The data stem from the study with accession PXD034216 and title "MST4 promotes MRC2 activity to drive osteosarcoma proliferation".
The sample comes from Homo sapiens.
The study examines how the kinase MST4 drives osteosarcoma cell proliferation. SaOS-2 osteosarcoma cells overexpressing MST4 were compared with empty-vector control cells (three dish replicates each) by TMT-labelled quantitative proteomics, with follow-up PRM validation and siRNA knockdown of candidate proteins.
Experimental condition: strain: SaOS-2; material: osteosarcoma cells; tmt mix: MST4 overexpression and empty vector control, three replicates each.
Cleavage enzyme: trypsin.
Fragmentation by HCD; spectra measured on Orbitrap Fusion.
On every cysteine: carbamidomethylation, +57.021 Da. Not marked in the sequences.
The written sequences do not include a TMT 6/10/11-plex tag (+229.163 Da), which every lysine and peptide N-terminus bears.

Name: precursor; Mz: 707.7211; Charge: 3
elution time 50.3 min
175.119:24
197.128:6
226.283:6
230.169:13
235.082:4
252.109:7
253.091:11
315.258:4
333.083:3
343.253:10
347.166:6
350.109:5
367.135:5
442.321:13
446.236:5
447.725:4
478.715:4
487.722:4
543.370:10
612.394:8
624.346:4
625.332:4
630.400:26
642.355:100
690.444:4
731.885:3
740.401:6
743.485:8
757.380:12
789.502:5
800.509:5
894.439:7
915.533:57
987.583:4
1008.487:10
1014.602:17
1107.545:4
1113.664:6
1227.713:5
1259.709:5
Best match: LVTSIGDVVNHDPVVGDR
Conf.: confident, 99%
PTMs: only the fixed ones
Elemental formula: C89[13C]4H154N25[15N]O30
Theoretical neutral mass: 2120.1429 Da
Bond coverage: 15 of 17
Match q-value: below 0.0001
Protein's organism: Homo sapiens
Precursor neutral mass: 2120.141 Da
Order not shown by the fragments: P13-V14, G16-D17
Labelled peaks: 175.119: y1, 347.166: y3, 446.236: y4, 642.355: y6, 757.380: y7, 894.439: y8, 447.725: y8++, 1008.487: y9, 1107.545: y10, 343.253: b1, 442.321: b2, 543.370: b3, 630.400: b4, 743.485: b5, 800.509: b6, 915.533: b7, 1014.602: b8, 1113.664: b9, 1227.713: b10, 740.401: b12++, 624.346: y6-H2O, 625.332: y6-NH3, 612.394: b4-H2O, 731.885: b12-NH3++, 315.258: a1, 197.128: int PV, 252.109: int NH, 253.091: int HD, 367.135: int NHD, 230.169: cleaved tag